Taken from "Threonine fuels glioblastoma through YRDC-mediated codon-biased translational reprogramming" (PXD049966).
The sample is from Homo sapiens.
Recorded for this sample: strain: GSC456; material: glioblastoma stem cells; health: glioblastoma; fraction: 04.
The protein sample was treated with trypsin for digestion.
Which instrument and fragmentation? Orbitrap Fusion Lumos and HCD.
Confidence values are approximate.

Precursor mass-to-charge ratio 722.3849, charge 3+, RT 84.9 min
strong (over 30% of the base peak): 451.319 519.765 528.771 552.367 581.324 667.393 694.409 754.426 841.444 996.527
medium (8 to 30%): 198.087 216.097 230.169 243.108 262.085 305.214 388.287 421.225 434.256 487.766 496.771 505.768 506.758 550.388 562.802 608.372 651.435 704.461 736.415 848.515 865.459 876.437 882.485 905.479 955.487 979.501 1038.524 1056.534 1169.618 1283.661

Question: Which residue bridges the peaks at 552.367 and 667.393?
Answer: Subtraction gives 115.026, which matches the residue mass of aspartate (D) (115.027).

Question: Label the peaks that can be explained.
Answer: y1 (451.319) | b3 (694.409) | y4 (754.426) | y2 (552.367) | b4 (841.444) | y3 (667.393) | y6 (996.527) | b2 (581.324) | b6 (1056.534) | whole tag (305.214) | b5 (955.487) | b1 (434.256) | b6-18 (1038.524) | y6-17 (979.501) | y5 (882.485) | y5-17 (865.459) | b7 (1169.618) | int NT-18 (198.087) | int NT (216.097) | int NQ (243.108) | b8 (1283.661) | y4-18 (736.415) | int M[+15.9949]N (262.085)

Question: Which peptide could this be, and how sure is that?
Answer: [+304.2071]-EFLM[+15.9949]NTLNQSDTK[+304.2071], 0.99